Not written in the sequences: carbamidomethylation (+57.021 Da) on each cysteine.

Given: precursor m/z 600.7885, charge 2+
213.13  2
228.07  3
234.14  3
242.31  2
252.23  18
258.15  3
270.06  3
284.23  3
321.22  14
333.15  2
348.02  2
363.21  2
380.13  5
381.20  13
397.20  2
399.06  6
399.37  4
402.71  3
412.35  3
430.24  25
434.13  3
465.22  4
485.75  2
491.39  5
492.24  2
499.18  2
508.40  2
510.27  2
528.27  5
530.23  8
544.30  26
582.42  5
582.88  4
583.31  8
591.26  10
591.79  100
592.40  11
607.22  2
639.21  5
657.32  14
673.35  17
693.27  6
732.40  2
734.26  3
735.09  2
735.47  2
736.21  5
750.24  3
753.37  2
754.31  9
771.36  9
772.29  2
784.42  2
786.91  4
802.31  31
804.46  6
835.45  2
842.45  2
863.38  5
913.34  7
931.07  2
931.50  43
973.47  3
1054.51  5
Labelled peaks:
| m/z | ion |
|---|---|
| 242.31 | a2 |
| 252.23 | b2-H2O |
| 258.15 | y2-H2O |
| 333.15 | y3 |
| 381.20 | b3-H2O |
| 399.37 | b3 |
| 430.24 | y4 |
| 510.27 | b4-H2O |
| 528.27 | b4 |
| 530.23 | y9++ |
| 544.30 | y5 |
| 591.79 | p-H2O++ |
| 657.32 | b5 |
| 673.35 | y6 |
| 753.37 | b6-H2O |
| 754.31 | b6-NH3 |
| 771.36 | b6 |
| 772.29 | b6 13C |
| 784.42 | y7-H2O |
| 802.31 | y7 |
| 913.34 | y8-H2O |
| 931.50 | y8 |
| 1054.51 | b9 |
Putative peptide: [+27.9949]-IKEEENPGEK
Posterior probability: 0.85
Mass error: -3.8 ppm
Share of listed intensity explained: 68%
Bonds covered: 8 of 9
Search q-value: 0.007
Protein: PS II complex 12 kDa extrinsic protein (AB1Y20_004426, A0AB34IW75)
Taxon: Prymnesium parvum
Order taken from the database: G8-E9

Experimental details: Sampled organism(s): Prymnesium parvum. Sample details: strain: 12B1; material: lyophilized cell pellet; extract: tryptic peptides (urea/SDS lysate). Digested with trypsin. Spectra were acquired by CID fragmentation; the instrument was Orbitrap Fusion. Fragment masses are of low resolution, good to about 0.5 m/z.